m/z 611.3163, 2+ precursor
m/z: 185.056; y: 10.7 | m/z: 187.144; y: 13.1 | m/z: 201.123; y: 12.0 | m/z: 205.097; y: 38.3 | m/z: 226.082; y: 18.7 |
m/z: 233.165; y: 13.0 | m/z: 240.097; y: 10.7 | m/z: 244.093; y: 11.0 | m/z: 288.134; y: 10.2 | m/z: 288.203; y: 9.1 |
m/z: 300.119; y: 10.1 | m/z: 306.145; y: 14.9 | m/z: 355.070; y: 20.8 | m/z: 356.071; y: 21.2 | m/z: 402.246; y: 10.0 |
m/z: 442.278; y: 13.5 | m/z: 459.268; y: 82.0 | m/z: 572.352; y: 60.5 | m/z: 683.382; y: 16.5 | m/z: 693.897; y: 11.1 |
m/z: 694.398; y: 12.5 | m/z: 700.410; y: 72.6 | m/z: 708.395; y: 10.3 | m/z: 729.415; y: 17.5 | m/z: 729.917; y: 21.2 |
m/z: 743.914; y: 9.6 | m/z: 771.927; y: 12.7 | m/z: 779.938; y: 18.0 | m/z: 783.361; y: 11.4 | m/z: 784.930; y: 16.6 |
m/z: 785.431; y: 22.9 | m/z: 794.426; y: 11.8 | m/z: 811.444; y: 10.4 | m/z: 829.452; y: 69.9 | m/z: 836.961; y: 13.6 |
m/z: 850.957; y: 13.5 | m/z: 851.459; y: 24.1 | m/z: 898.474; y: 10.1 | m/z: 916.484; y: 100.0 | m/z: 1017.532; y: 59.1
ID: GFTSEQLGNIR (confidence 99%)
Mods: none; Chemical formula: C52H84N16O18; Calculated mass: 1220.6149 Da; Precursor mass error: +2.5 ppm; Backbone bonds with an ion: 8 of 10; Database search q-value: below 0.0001; Protein: Acyl-[acyl-carrier-protein]--UDP-N-acetylglucosamine O-acyltransferase (lpxA, Q8KAZ0); Precursor neutral mass: 1220.618 Da; Residues whose order the peaks leave open: G1-F2, I10-R11
Annotated peaks:
288.203 y2
402.246 y3
459.268 y4
572.352 y5
700.410 y6
829.452 y7
916.484 y8
1017.532 y9
205.097 b2
306.145 b3
683.382 y6-NH3
811.444 y7-H2O
898.474 y8-H2O
288.134 b3-H2O

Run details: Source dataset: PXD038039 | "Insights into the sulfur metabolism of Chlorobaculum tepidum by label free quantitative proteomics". Sample origin: Chlorobaculum tepidum TLS. Sample details: material: whole cell lysate; time: 40 hours post incubation. The protease here was trypsin. Fragmentation type: HCD.